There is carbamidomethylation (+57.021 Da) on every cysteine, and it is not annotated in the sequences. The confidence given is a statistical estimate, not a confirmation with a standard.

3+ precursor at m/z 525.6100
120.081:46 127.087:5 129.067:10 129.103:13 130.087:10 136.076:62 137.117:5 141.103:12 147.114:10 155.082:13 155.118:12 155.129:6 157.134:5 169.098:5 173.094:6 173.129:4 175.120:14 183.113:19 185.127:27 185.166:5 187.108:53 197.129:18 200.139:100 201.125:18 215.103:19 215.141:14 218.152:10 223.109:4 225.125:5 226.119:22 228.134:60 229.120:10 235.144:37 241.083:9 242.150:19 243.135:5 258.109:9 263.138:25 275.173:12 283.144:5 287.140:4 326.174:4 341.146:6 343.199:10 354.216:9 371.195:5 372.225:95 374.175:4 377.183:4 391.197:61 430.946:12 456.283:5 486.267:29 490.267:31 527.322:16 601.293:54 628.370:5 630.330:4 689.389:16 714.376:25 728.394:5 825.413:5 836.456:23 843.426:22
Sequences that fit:
1. NIYVLQELDNPGAK isolated at M+1: 0.80
2. NIYVLQ(deam)ELDNPGAK: 0.10
Deamidation and a 13C precursor both add about 1 Da.
Protein: X-ray repair cross-complementing protein 6 (XRCC6, P12956) | Taxon: Homo sapiens | Observed mass: 1573.808 Da (M+1 peak)
Peaks accounted for under the best match: 147.114: y(1) | 218.152: y(2) | 275.173: y(3) | 372.225: y(4) | 486.267: y(5) | 601.293: y(6) | 714.376: y(7) | 843.426: y(8) | 228.134: b(2) | 391.197: b(3) | 490.267: b(4) | 129.103: y(1)-H2O | 130.087: y(1)-NH3 | 201.125: y(2)-NH3 | 354.216: y(4)-H2O | 825.413: y(8)-H2O | 374.175: b(3)-NH3 | 200.139: a(2) | 127.087: internal PG-CO | 129.067: internal GA | 155.082: internal PG | 215.141: internal EL-CO | 225.125: internal EL-H2O | 226.119: internal PGA | 229.120: internal LD | 235.144: internal YV-CO | 242.150: internal LQ | 243.135: internal EL | 258.109: internal QE | 263.138: internal YV | 371.195: internal LQE | 136.076: imm. Y

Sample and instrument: Sampled organism(s): Homo sapiens. Recorded for this sample: material: eutopic endometrial stromal cells; method: SILAC spike-in standard, Q Exactive LC-MS/MS. The enzyme used for digestion was trypsin. Fragmented using HCD.